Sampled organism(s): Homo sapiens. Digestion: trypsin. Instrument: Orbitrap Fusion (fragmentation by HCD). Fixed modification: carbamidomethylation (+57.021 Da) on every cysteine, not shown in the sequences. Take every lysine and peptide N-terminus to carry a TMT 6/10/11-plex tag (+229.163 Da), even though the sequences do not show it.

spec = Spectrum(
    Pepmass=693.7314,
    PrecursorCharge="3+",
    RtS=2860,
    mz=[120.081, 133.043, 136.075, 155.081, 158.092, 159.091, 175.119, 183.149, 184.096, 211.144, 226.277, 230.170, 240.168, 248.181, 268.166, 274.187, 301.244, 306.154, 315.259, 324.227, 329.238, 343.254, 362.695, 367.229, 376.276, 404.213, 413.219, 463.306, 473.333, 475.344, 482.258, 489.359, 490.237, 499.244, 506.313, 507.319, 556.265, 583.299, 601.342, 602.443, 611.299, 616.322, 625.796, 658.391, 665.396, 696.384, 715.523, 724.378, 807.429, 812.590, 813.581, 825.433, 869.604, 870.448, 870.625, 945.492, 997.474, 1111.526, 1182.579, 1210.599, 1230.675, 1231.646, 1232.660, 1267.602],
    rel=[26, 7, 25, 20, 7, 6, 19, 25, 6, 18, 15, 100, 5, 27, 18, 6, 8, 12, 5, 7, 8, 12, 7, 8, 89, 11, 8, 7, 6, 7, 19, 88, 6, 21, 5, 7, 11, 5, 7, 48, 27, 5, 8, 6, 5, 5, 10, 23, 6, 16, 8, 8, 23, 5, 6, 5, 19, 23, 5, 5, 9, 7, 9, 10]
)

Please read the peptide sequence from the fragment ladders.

The precursor sits at m/z 693.7314 with charge 3+, so the neutral mass is 2078.172 Da.

y series, read from the C-terminus, beginning at water plus a proton (19.018):
y1 376.276: +357.258 = K(+229.16)
y2 489.359: +113.083 = L/I
y3 602.443: +113.084 = L/I
y4 715.523: +113.080 = L/I
y5 812.590: +97.067 = P
y6 869.604: +57.014 = G
Delta (MH+ - last y): 1209.58 = an unassigned stretch

b series, read from the N-terminus, beginning at a proton (1.007):
b1 367.229: +366.222 = H with the terminal +229.16
b2 482.258: +115.029 = a gap consistent with D
b3 611.299: +129.041 = E
b4 724.378: +113.079 = L/I
b5 825.433: +101.055 = T
b7 997.474: +172.041 = possibly D + G (order not shown)
b8 1111.526: +114.052 = N
b9 1210.599: +99.073 = V
b10 1267.602: +57.003 = G

So far the sequence reads H{115.029}ELT{172.041}NVGPLLLK, with masses in place of the unread parts. Mass does not tell L from I, so L stands for either.

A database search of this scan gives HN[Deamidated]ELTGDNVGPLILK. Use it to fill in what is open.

N[Deamidated] accounts for the 115.029 gap (calc. 115.027).
GD accounts for the 172.041 gap (calc. 172.048).
Total: 2078.178 Da calculated, 2078.172 Da from the precursor.

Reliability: near certain
Assignments: 155.081 internal GP, 183.149 internal PL-CO, 211.144 internal PL, 230.170 whole tag, 268.166 internal GPL, 306.154 b3++, 324.227 internal PLI, 362.695 b4++, 367.229 b1, 376.276 y1, 404.213 b5-H2O++, 413.219 b5++, 482.258 b2, 489.359 y2, 490.237 b7-H2O++, 499.244 b7++, 556.265 b8++, 583.299 a3, 602.443 y3, 611.299 b3, 625.796 b10-NH3++, 696.384 a4, 715.523 y4, 724.378 b4, 807.429 b5-H2O, 812.590 y5, 825.433 b5, 869.604 y6, 997.474 b7, 1111.526 b8, 1210.599 b9, 1267.602 b10